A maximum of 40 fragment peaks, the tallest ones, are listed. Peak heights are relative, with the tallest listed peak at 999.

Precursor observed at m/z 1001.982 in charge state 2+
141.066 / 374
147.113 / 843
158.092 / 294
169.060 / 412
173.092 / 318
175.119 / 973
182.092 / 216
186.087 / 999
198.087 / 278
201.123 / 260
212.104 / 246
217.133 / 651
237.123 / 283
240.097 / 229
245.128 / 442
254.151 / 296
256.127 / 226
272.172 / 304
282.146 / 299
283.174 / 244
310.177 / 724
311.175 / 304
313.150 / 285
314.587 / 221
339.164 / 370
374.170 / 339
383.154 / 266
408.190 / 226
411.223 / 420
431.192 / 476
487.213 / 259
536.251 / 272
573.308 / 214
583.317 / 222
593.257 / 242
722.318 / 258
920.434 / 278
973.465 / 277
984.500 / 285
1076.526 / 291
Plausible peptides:
1. AN[Ammonia-loss]LGTGGPFEGVSSYTATYK [outside chance, 35%]
2. something else [favoured, 65%]
Matched peaks:
147.11  y1
310.18  y2
411.22  y3
583.32  y5
920.43  y8
1076.53  y10
169.06  b2
282.15  b3
339.16  b4
536.25  b7-H2O
141.07  a2
254.15  a3
212.10  int(GGP)
313.15  int(TGGP)
374.17  int(PFE)
431.19  int(GPFE)

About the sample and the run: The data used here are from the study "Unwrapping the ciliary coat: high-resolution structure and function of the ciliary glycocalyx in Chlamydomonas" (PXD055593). Sampled organism(s): Chlamydomonas reinhardtii. For digestion, trypsin was used. Tandem mass spectra were obtained on Q Exactive HF by means of HCD fragmentation.